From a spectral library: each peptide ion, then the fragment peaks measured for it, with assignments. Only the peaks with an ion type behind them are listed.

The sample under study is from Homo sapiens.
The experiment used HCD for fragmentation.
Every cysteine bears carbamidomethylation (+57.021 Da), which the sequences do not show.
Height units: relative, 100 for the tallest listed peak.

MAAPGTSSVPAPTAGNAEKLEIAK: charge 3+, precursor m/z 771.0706
104.053(7%) <Imm-M>; 129.103(7%) <y1-H2O>; 130.086(3%) <y1-NH3>; 147.113(11%) <y1>; 175.090(14%) <a2>; 203.085(44%) <b2>; 218.150(6%) <y2>; 226.119(5%) <internal APG>
256.130(10%) <internal PGT>; 274.122(26%) <b3>; 343.161(7%) <internal PGTS>; 529.264(12%) <internal PGTSSV>; 671.374(33%) <y13(2+)>; 680.032(100%) <y21(3+)>; 703.713(24%) <y22(3+)>; 706.892(3%) <y14(2+)>
755.418(71%) <y15(2+)>; 784.364(6%) <b9-H2O>; 804.950(12%) <y16(2+)>; 848.466(10%) <y17(2+)>; 891.988(10%) <y18(2+)>; 892.483(14%) <y18(2+) 13C>; 942.507(3%) <y19(2+)>; 943.009(5%) <y19(2+) 13C>
971.021(10%) <y20(2+)>; 1010.538(3%) <y21-H2O(2+)>; 1019.546(38%) <y21(2+)>; 1072.595(6%) <y10>; 1341.731(7%) <y13>; 1509.833(17%) <y15>
Certainty: 0.99

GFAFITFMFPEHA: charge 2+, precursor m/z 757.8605
110.072(13%) <Imm-H>; 120.081(67%) <Imm-F>; 177.102(36%) <a2>; 187.145(13%) <internal IT-CO>; 191.118(10%) <internal FA-CO>; 205.098(57%) <b2>; 215.139(13%) <internal IT>; 219.112(8%) <internal FA>
227.114(34%) <y2>; 233.165(8%) <internal FI-CO>; 261.159(7%) <internal FI>; 276.134(81%) <b3>; 395.207(22%) <a4>; 423.208(23%) <b4>; 435.196(7%) <y4-H2O>; 453.209(100%) <y4>
600.278(32%) <y5>; 731.312(23%) <y6>; 979.434(71%) <y8>; 1092.515(43%) <y9>; 1239.582(11%) <y10>
Certainty: 0.99

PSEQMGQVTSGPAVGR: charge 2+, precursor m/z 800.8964
157.098(5%) <a2>; 167.082(4%) <b2-H2O>; 175.120(6%) <y1>; 185.093(5%) <b2>; 232.141(76%) <y2>; 258.108(4%) <internal EQ>; 296.124(7%) <b3-H2O>; 314.135(9%) <b3>
331.209(7%) <y3>; 442.195(36%) <b4>; 499.300(16%) <y5>; 506.271(4%) <y11-NH3(2+)>; 555.229(6%) <b5-H2O>; 556.212(5%) <b5-NH3>; 556.322(43%) <y6>; 573.237(39%) <b5>
643.356(50%) <y7>; 708.844(4%) <y14(2+)>; 744.404(96%) <y8>; 758.315(31%) <b7>; 791.896(27%) <parent-H2O(2+)>; 792.386(43%) <parent-NH3(2+)>; 843.470(60%) <y9>; 857.383(53%) <b8>
940.412(6%) <b9-H2O>; 958.437(22%) <b9>; 971.530(18%) <y10>; 1028.554(100%) <y11>; 1045.477(8%) <b10>; 1159.596(43%) <y12>; 1287.643(8%) <y13>; 1369.647(24%) <b14>
Certainty: 0.99

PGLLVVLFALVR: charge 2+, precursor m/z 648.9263
120.081(14%) <Imm-F>; 127.088(9%) <a2>; 155.082(47%) <b2>; 175.120(20%) <y1>; 185.166(6%) <internal LV-CO>; 199.181(7%) <internal LL-CO>; 213.161(9%) <internal LV>; 227.176(8%) <internal LL>
240.171(9%) <a3>; 268.167(87%) <b3>; 353.256(32%) <a4>; 381.251(53%) <b4>; 452.323(11%) <a5>; 458.310(11%) <y4>; 480.320(30%) <b5>; 579.388(11%) <b6>
605.379(34%) <y5>; 718.464(49%) <y6>; 817.535(100%) <y7>; 916.602(85%) <y8>; 1029.685(41%) <y9>; 1142.770(8%) <y10>; 1199.795(16%) <y11>
Certainty: 0.99